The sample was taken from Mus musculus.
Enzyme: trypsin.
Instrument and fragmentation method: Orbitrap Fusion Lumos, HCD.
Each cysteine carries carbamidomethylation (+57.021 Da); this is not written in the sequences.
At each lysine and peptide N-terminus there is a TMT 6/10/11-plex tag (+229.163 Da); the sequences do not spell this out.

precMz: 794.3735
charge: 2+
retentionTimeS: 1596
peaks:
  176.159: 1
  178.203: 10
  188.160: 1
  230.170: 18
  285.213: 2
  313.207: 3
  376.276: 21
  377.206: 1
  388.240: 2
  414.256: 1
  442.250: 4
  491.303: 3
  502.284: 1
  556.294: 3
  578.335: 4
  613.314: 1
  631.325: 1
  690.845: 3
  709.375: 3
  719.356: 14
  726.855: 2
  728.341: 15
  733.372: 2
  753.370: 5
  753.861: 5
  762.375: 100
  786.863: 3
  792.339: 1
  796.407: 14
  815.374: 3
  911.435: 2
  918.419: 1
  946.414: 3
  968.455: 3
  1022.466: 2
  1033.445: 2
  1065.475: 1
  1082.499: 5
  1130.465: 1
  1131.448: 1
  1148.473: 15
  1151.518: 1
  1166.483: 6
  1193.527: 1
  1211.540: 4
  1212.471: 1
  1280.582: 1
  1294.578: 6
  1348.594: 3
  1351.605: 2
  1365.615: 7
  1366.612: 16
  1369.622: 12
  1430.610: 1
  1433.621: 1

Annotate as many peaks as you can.
- tag ion, 230.17
- y1, 376.28
- b1, 377.21
- b2-CH4SO, 442.25
- y2, 491.30
- b3-CH4SO, 556.29
- y3, 578.34
- b4-CH4SO, 613.31
- y4, 709.38
- b5-CH4SO, 728.34
- precursor-CH4SO 2+, 762.38
- b5, 792.34
- y5, 796.41
- b6-CH4SO, 815.37
- y6, 911.44
- b7-CH4SO, 946.41
- y7, 968.46
- b8-CH4SO, 1033.45
- y8-NH3, 1065.48
- y8, 1082.50
- b9-CH4SO, 1148.47
- y9-H2O, 1193.53
- y9, 1211.54
- b9, 1212.47

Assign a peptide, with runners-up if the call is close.
M[+15.9949]ENGDSMSDK 99%